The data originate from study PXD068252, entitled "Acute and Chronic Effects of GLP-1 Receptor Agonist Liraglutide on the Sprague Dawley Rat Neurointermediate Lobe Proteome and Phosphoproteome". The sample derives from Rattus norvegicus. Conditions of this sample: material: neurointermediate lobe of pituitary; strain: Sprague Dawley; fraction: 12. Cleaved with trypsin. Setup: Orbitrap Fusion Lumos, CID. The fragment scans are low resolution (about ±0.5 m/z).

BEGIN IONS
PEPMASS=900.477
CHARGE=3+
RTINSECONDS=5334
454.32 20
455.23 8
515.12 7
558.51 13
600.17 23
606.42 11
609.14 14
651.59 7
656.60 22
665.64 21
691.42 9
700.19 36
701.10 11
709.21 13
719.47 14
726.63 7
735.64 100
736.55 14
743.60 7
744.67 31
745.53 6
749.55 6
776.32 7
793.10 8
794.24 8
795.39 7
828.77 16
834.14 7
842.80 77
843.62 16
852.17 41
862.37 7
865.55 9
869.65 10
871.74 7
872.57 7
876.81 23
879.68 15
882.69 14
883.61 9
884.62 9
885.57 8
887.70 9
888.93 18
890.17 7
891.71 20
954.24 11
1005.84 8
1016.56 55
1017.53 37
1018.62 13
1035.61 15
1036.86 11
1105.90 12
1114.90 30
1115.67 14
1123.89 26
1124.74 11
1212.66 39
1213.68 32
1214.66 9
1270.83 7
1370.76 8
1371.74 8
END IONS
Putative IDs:
#1 [+304.2071]-NPLFDHSTLSAPVPGPHSSPPLQ: very strong
Modified residues: a TMTpro tag on the N-terminus; Elemental formula: C116[13C]7H188N30[15N]2O36; Matched intensity: 52%; Backbone bonds with an ion: 9 of 22; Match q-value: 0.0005; Taxon: Rattus norvegicus; Order not fixed by the main ion series: N1-H6, S7-T8, P12-V13, P14-G15, P16-S19, P20-L22
Annotation: 454.32 -> y4, 455.23 -> y4 iso1, 515.12 -> b6++, 558.51 -> y11++ or b7++, 609.14 -> b8++, 665.64 -> b9++, 691.42 -> y20+++ or b17+++, 709.21 -> b10++, 735.64 -> b11-H2O++, 744.67 -> b11++, 749.55 -> b19+++, 793.10 -> y16++ or b12++, 842.80 -> b13++, 852.17 -> b22+++, 862.37 -> y8, 1016.56 -> y10, 1017.53 -> y10 iso1, 1123.89 -> b19++, 1212.66 -> y12, 1213.68 -> y12 iso1, 1370.76 -> y14, 1371.74 -> y14 iso1